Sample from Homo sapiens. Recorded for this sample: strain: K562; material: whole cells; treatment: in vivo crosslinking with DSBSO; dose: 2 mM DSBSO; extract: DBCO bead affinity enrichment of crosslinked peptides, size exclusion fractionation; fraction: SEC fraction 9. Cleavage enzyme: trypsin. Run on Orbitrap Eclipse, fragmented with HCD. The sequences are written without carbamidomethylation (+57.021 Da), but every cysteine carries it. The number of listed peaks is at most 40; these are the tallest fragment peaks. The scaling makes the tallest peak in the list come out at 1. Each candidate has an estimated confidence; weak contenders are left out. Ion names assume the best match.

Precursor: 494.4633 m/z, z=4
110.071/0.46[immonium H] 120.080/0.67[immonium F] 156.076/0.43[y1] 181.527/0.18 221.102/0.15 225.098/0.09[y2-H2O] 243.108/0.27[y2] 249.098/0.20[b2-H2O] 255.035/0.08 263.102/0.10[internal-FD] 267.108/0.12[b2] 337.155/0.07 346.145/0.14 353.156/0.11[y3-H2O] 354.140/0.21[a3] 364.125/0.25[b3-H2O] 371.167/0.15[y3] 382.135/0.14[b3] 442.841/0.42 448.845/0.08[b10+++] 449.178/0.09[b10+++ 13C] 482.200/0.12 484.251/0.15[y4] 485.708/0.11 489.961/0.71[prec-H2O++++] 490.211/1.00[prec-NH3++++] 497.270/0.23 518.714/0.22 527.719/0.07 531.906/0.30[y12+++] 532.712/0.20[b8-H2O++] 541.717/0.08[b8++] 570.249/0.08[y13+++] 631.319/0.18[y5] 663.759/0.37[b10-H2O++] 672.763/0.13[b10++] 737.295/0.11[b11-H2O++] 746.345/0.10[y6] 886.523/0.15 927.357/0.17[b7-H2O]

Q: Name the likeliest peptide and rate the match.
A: EHDYRDEHFDFIQSH (prob. 99%)

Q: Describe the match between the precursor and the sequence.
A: Error -2.6 ppm vs. calculated m/z 494.4646.

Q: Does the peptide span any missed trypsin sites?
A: Yes: after R5 (1 in all).

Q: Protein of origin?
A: Cytoplasmic dynein 1 light intermediate chain 1 (DYNC1LI1, Q9Y6G9), residues 256 to 270.

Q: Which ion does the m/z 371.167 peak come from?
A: Ion: y3. m/z: 371.167. Corresponds to the last 3 residues (QSH), charge 1+.